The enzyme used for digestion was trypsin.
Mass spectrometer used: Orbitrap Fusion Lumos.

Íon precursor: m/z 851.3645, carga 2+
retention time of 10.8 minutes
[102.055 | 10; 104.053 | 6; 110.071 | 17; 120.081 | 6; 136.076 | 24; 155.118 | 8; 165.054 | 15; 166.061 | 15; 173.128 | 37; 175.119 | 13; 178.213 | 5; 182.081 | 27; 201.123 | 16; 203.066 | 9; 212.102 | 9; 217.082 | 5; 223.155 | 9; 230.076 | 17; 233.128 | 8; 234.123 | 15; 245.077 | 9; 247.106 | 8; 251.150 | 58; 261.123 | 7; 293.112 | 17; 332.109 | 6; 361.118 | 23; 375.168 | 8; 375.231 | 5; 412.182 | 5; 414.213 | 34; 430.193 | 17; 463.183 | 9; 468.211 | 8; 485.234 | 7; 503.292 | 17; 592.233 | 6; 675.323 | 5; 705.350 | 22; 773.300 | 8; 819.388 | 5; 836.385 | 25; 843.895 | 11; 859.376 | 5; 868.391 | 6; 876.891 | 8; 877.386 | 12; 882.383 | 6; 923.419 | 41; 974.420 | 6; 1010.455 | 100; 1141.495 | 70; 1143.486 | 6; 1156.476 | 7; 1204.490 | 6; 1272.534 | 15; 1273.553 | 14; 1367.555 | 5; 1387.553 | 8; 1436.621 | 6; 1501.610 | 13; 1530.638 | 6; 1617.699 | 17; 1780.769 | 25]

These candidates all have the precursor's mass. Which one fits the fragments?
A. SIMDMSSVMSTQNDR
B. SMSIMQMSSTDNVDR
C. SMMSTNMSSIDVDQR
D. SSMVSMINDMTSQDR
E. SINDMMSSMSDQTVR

Chosen: E (SINDMMSSMSDQTVR).

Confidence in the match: 0.99
Peak labels: 104.053 [imm M], 173.128 [a2], 175.119 [y1], 201.123 [b2], 203.066 [internal SD], 230.076 [internal ND], 361.118 [internal NDM], 375.231 [y3], 412.182 [b4-H2O], 430.193 [b4], 503.292 [y4], 705.350 [y6], 836.385 [y7], 923.419 [y8], 1010.455 [y9], 1141.495 [y10], 1272.534 [y11], 1387.553 [y12], 1501.610 [y13]